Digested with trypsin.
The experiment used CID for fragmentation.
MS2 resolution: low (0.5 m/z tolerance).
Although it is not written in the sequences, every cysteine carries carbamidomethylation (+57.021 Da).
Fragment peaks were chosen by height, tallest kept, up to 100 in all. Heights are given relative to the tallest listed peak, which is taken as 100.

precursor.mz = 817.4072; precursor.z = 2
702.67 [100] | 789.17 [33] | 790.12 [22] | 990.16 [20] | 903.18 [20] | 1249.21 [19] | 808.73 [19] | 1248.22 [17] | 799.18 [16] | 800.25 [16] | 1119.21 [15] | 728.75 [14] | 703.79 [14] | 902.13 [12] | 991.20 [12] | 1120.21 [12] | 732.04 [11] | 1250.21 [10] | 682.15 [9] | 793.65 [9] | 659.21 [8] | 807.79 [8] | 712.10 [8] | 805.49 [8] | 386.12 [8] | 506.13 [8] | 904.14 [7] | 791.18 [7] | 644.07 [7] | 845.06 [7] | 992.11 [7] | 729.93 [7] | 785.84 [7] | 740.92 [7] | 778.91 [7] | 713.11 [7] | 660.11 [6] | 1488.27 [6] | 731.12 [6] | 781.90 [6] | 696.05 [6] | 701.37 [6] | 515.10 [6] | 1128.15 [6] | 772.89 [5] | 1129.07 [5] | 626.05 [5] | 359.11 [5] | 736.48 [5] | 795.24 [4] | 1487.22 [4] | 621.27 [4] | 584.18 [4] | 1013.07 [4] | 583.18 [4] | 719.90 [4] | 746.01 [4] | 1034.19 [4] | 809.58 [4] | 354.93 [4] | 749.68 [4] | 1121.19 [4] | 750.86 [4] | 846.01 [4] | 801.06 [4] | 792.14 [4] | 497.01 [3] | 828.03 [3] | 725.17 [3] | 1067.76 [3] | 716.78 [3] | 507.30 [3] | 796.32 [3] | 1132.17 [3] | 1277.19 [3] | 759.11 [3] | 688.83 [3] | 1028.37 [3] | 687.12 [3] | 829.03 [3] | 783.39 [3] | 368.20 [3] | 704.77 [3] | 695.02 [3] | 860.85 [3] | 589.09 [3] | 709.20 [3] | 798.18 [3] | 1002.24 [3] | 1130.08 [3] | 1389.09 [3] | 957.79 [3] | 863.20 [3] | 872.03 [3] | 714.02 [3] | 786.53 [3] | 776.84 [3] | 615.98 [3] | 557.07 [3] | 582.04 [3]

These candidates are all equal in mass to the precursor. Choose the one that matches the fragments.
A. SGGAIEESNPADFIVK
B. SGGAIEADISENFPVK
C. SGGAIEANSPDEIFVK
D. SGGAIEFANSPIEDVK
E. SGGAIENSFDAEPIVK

Choice A (SGGAIEESNPADFIVK).

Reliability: 99%
Annotated peaks:
| m/z | ion |
|---|---|
| 359.11 | y3 |
| 497.01 | b6-H2O |
| 506.13 | y4 |
| 507.30 | y4 13C |
| 515.10 | b6 |
| 621.27 | y5 |
| 626.05 | b7-H2O |
| 644.07 | b7 |
| 789.17 | y7 |
| 790.12 | y7 13C |
| 828.03 | b9-NH3 |
| 845.06 | b9 |
| 846.01 | b9 13C |
| 903.18 | y8 |
| 904.14 | y8 13C |
| 990.16 | y9 |
| 991.20 | y9 13C |
| 1013.07 | b11 |
| 1119.21 | y10 |
| 1120.21 | y10 13C |
| 1128.15 | b12 |
| 1248.22 | y11 |